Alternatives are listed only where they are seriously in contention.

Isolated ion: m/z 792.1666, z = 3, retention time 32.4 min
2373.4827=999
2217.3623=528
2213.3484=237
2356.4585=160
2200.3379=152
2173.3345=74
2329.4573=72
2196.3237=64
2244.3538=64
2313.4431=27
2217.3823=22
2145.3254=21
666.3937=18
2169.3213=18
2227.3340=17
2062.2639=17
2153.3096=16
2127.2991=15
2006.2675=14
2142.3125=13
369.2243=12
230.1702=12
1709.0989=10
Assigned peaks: 369.22 [y3] | 666.39 [y6] | 1709.10 [b7] | 2006.27 [b10]
Plausible peptides:
1. (tmtpro)-K(tmtpro)K(tmtpro)PNATRPVTPPR	highly likely, 90%
Modifications: a TMTpro tag on the N-terminus, a TMTpro tag on K1 and a TMTpro tag on K2 | Molecular formula: C88[13C]21H187N25[15N]6O26 | Calculated mass: 2373.4790 Da | Mass error: -0.4 ppm | Share of listed intensity explained: 2% | Bond coverage: 2 of 12 | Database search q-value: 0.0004 | Residues whose order the peaks leave open: K1-R7, P8-T10, P11-R13

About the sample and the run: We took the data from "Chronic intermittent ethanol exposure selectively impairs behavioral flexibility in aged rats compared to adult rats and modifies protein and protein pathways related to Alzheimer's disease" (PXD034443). Sample source (organism): Rattus norvegicus. Recorded for this sample: material: hippocampus; time: young adult (8 weeks old at start); tmt mix: ethanol gavage and water gavage rats; fraction: 1. Cleavage enzyme: trypsin. The spectra were recorded on Q Exactive HF.